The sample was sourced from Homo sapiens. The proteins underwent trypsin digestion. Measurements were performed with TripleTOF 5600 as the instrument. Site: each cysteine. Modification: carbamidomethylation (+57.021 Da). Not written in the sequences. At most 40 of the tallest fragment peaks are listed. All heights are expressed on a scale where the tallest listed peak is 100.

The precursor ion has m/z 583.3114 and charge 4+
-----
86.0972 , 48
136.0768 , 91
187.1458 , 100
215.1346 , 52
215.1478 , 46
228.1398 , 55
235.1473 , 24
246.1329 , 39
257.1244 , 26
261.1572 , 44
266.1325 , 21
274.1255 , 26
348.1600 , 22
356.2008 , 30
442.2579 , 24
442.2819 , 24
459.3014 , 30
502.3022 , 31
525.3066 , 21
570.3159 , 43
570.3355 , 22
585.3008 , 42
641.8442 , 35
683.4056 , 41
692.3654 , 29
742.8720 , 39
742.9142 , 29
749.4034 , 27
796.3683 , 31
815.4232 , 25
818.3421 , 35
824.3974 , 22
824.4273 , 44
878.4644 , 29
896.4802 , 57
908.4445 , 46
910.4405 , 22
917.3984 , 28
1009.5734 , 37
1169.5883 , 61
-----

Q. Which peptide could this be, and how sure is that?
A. TLVQQLYTTLCIEQHQLNK 99%

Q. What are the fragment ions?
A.
y2	261.16
y4	502.30
y7	896.48
y9	1169.59
y9 2+	585.30
y10 2+	641.84
y11 2+	692.37
y12 2+	742.87
y13 2+	824.40
b4	442.26
b5	570.32
b6	683.41
y7-H2O	878.46
y13-H2O 2+	815.42
a2	187.15
int(QQ)	257.12
int(LC)	274.13
Imm-L/I	86.10
Imm-Y	136.08

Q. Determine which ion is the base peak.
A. The ion a2 accounts for m/z 187.1458: the first 2 residues (TL), charge 1+, minus CO.

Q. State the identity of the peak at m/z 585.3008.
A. The ion at m/z 585.3008 is y9 2+, corresponding to the last 9 residues (CIEQHQLNK), charge 2+.